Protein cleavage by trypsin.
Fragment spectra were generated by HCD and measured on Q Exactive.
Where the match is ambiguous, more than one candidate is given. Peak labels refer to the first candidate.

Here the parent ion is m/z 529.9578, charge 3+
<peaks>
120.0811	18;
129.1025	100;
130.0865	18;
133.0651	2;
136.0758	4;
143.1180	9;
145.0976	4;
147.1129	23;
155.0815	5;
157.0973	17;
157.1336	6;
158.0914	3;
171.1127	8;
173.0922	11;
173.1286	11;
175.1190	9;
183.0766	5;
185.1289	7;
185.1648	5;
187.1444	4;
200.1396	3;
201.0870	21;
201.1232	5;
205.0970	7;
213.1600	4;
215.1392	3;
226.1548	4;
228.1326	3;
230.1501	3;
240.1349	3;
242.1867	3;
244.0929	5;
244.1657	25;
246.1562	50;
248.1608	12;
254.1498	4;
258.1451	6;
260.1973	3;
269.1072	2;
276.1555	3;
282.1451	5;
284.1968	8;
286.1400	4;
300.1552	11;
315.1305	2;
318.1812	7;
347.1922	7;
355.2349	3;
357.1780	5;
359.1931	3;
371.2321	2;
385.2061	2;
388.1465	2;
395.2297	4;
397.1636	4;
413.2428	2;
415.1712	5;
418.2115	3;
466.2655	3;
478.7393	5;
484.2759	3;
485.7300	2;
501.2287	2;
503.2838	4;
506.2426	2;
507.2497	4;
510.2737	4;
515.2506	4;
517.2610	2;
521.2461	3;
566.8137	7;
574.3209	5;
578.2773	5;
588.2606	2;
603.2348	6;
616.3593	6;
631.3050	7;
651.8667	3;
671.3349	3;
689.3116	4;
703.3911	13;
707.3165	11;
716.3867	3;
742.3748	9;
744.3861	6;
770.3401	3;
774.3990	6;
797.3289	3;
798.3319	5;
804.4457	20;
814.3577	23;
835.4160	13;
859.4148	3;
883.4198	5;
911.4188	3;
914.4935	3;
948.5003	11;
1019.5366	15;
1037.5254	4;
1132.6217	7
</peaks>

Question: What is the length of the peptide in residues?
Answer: The peptide is 15 residues long.

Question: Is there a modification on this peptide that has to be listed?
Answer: The answer is no.

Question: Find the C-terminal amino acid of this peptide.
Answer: Lysine, symbol K.

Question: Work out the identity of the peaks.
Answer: y1 +K (147.1129), y2 +T (248.1608), y5 +NSE (578.2773), y6 +E (707.3165), y7 +K (835.4160), y7²⁺ (418.2115), y8 +I (948.5003), y9 +A (1019.5366), y9²⁺ (510.2737), y10 +L (1132.6217), y10²⁺ (566.8137), y12²⁺ +AV (651.8667), y13²⁺ +E (716.3867), b2 +GV (157.0973), b3 +E (286.1400), b4 +A (357.1780), y1-NH3 (130.0865), y2-H2O (230.1501), y3-H2O (359.1931), y6-H2O (689.3116), a2 (129.1025), a3 (258.1451), int VEA-H2O (282.1451), int AVL (284.1968), int VEA (300.1552), int AVLA (355.2349), int IKE (371.2321), int EAVL (413.2428)

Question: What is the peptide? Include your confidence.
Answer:
1. GVEAVLAIKENSETK (confidence 99%)

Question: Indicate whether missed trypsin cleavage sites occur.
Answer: 1 in total, after K9.

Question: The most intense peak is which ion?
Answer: Ion a2 is the peak at m/z 129.1025: the first 2 residues (GV), charge 1+, minus CO.

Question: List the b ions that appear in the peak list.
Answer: b2, b3 and b4.